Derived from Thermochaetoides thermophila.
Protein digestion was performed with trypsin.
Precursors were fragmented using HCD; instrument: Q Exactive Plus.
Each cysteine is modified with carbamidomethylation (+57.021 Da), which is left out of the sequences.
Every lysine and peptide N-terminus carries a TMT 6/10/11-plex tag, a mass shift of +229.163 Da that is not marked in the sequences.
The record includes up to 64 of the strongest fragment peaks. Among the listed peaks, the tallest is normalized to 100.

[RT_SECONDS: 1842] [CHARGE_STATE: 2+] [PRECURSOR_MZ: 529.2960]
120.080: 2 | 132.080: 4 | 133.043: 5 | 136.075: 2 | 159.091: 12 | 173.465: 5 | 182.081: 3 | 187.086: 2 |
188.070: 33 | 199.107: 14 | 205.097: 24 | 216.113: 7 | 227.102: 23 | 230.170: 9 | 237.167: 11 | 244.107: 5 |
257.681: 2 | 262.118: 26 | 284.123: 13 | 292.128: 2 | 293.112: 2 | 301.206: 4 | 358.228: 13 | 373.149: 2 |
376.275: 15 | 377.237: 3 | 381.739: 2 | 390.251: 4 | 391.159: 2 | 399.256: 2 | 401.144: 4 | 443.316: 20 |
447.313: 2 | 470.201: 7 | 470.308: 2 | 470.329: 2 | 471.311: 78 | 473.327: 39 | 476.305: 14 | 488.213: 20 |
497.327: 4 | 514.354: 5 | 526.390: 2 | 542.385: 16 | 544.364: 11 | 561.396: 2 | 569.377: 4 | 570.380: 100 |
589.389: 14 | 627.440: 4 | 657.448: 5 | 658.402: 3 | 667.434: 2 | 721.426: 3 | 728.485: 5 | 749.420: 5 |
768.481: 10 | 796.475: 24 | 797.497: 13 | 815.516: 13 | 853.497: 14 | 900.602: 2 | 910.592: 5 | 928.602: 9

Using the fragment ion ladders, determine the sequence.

The precursor has m/z 529.2960 and charge 2+, which gives a neutral mass of 1056.577 Da.

Beginning at water plus a proton (19.018), read the y ions from the C-terminus:
y1 205.097: +186.079 = W
y2 262.118: +57.021 = G
y3 391.159: +129.041 = E
y4 488.213: +97.054 = P
End of the y ladder to MH+: 569.37 = residues not identified by this step

Stepping through the b ions from the N-terminus, beginning from a proton (1.007):
b1 301.206: +300.199 = A with the terminal +229.16
b2 358.228: +57.022 = G
b3 471.311: +113.083 = L/I
b4 570.380: +99.069 = V
b5 667.434: +97.054 = P
b6 796.475: +129.041 = E
b7 853.497: +57.022 = G
MH+ minus water minus the last b ion: 186.08 = W

This spectrum was matched to AGIVPEGW, which has a computed mass of 1056.581 Da. The masses do not tell L from I, so that choice is not read from the ladders.

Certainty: 99%
Identified fragments: 570.380 (b4); 471.311 (b3); 262.118 (y2); 205.097 (y1); 796.475 (b6); 227.102 (int(PE)); 488.213 (y4); 443.316 (a3); 542.385 (a4); 853.497 (b7); 199.107 (int(PE-CO)); 284.123 (int(PEG)); 358.228 (b2); 159.091 (imm(W)); 768.481 (a6); 230.170 (cleaved tag); 470.201 (y4-H2O); 244.107 (y2-H2O); 301.206 (b1); 187.086 (y1-H2O); 391.159 (y3); 667.434 (b5); 373.149 (y3-H2O)